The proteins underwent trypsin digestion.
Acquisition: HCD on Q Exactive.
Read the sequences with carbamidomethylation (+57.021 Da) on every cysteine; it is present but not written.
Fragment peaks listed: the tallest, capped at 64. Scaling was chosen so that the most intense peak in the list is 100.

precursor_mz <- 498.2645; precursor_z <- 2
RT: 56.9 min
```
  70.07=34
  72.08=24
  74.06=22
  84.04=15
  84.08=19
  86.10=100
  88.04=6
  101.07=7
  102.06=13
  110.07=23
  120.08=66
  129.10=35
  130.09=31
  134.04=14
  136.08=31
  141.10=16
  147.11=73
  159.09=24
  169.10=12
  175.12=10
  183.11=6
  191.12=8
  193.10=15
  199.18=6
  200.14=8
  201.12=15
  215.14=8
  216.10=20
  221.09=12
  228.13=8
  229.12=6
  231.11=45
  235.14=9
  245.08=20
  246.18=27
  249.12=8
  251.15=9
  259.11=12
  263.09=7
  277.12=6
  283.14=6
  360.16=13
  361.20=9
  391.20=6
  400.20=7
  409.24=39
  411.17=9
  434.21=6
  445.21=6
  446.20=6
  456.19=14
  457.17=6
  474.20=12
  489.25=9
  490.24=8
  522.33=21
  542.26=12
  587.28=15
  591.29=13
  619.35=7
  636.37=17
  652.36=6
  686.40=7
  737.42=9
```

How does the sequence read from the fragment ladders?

Charge 2+ and m/z 498.2645 put the neutral mass of the precursor at 994.514 Da.

y series (read from the C-terminus; start 19.018, water plus a proton):
y1 147.11: +128.09 = K
y2 246.18: +99.07 = V
y3 409.24: +163.06 = Y
y4 522.33: +113.09 = L/I
y5 636.37: +114.04 = N
y6 737.42: +101.05 = T
What is left from the last y ion to MH+: 258.10 = a mass that would fit E + E

b ladder from the N-terminus, baseline proton = 1.007:
b2 259.11: +258.10 = a mass that would fit E + E
b3 360.16: +101.05 = T
b4 474.20: +114.04 = N
b5 587.28: +113.08 = L/I
The gap from the last b ion to the whole peptide (MH+, less water) is 390.23, which corresponds to unidentified residues

These steps get as far as [gap 258.10]TNLYVK, leaving the gaps open. Each L may be isoleucine.

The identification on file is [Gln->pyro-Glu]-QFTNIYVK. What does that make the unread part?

258.10: [Gln->pyro-Glu]-QF, 258.100 by calculation
The whole peptide comes to 994.512 Da, against 994.514 measured.

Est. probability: 99%
Interpreted peaks: immonium V = 72.08, immonium T = 74.06, a1 = 84.04, immonium K-NH3 = 84.08, immonium L/I = 86.10, immonium Q = 101.07, immonium F = 120.08, y1-H2O = 129.10, y1-NH3 = 130.09, immonium Y = 136.08, y1 = 147.11, int(NI-CO) = 200.14, int(TN) = 216.10, int(NI) = 228.13, a2 = 231.11, y2 = 246.18, int(FT) = 249.12, b2 = 259.11, b3 = 360.16, int(NIY) = 391.20, y3 = 409.24, a4 = 446.20, b4-H2O = 456.19, b4-NH3 = 457.17, b4 = 474.20, y4 = 522.33, b5 = 587.28, y5-NH3 = 619.35, y5 = 636.37, y6 = 737.42